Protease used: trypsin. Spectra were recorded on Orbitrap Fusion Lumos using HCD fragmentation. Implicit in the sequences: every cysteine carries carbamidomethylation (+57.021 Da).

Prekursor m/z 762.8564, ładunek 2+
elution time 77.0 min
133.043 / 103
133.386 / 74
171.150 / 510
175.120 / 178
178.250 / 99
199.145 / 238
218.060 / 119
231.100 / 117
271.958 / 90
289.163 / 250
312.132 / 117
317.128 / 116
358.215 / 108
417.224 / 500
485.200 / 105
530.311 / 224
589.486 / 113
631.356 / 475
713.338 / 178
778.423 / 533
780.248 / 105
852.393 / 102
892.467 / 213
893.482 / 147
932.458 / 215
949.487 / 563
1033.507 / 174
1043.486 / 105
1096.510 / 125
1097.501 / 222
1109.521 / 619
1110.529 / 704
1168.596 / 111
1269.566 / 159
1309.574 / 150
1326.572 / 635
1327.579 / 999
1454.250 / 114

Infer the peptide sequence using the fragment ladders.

Neutral precursor mass: 1523.698 Da, from m/z 762.8564 at charge 2+.

The y series goes from the C-terminus, and its starting value is water plus a proton (19.018):
y1 175.120: +156.102 = R
y2 289.163: +114.043 = N
y3 417.224: +128.061 = Q
y4 530.311: +113.087 = L/I
y5 631.356: +101.045 = T
y6 778.423: +147.067 = F
y7 892.467: +114.044 = N
y8 949.487: +57.020 = G
y9 1109.521: +160.034 = C(+57.02)
y10 1269.566: +160.045 = C(+57.02)
y11 1326.572: +57.006 = G
From: last y ion; to: whole peptide (MH+); difference: 198.13 = possibly V + V

What the steps support is [198.13]GCCGNFTLQNR; they leave the rest open. Mass does not tell L from I, so L stands for either.

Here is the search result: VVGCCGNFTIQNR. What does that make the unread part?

The gap of 198.13 is VV, calculated 198.137.
Whole peptide: calculated 1523.697 Da, measured 1523.698.

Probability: 99%
Fragment assignments: y1 (175.120), y2 (289.163), y3 (417.224), y4 (530.311), y5 (631.356), y6 (778.423), y7 (892.467), y8 (949.487), y9 (1109.521), y10 (1269.566), y11 (1326.572), b2 (199.145), y8-17 (932.458), a2 (171.150), internal GC (218.060), internal VGC (317.128), imm(C(cam)) (133.043), y9 13C (1110.529), y11 13C (1327.579)